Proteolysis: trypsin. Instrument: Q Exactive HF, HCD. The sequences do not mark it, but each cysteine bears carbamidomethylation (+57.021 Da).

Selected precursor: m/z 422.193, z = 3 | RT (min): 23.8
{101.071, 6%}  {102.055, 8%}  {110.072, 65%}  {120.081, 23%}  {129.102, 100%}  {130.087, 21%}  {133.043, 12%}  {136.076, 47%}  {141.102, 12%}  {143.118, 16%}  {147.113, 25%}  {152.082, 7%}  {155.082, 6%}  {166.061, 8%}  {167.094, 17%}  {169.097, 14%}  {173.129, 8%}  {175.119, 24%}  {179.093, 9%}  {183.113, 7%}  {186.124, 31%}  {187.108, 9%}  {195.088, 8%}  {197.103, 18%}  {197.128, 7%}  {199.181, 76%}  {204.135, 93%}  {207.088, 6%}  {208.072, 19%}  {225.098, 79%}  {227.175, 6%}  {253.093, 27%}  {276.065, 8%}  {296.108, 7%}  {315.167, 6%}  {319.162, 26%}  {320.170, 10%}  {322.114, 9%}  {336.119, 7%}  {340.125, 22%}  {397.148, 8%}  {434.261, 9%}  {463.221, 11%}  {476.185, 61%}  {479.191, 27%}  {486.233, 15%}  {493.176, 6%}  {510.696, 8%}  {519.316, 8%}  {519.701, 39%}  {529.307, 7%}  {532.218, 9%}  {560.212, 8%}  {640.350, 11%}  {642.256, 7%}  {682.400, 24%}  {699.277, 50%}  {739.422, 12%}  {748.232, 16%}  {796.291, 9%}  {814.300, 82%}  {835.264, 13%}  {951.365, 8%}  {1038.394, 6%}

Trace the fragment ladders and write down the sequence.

At charge 3+, a precursor m/z of 422.193 gives a neutral mass of 1263.557 Da.

y series from the C-terminal end, starting value H2O + H+ (19.018):
y1 147.113: +128.095 = K
y2 204.135: +57.022 = G
y3 319.162: +115.027 = D
y4 479.191: +160.029 = C(+57.02)
y5 642.256: +163.065 = Y
y6 699.277: +57.021 = G
y7 814.300: +115.023 = a mass that would fit D
y8 951.365: +137.065 = H
y9 1038.394: +87.029 = S
End of the y ladder to MH+: 226.17 = a mass that would fit L/I + L/I

Putting the steps together: <gap 226.17>SH<gap 115.023>GYCDGK. This is not a full sequence.

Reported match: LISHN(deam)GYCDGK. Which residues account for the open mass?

- LI: calculated 226.168, observed 226.17
- N(deam): calculated 115.027, observed 115.023
Total: 1263.555 Da calculated, 1263.557 Da from the precursor.

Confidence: firm
Peak annotations: immonium H (110.072), y1-H2O (129.102), y1-NH3 (130.087), immonium C(cam) (133.043), immonium Y (136.076), y1 (147.113), y2-H2O (186.124), y2-NH3 (187.108), int(SH-CO) (197.103), a2 (199.181), y2 (204.135), int(SH-H2O) (207.088), int(SH) (225.098), b2 (227.175), int(HN(deam)) (253.093), int(CD) (276.065), y3 (319.162), int(SHN(deam)-H2O) (322.114), int(N(deam)GY) (336.119), int(SHN(deam)) (340.125), int(SHN(deam)G) (397.148), y8(2+) (476.185), y4 (479.191), y9-H2O(2+) (510.696), y9(2+) (519.701), y5 (642.256), y6 (699.277), y7-H2O (796.291), y7 (814.300), y8 (951.365), y9 (1038.394)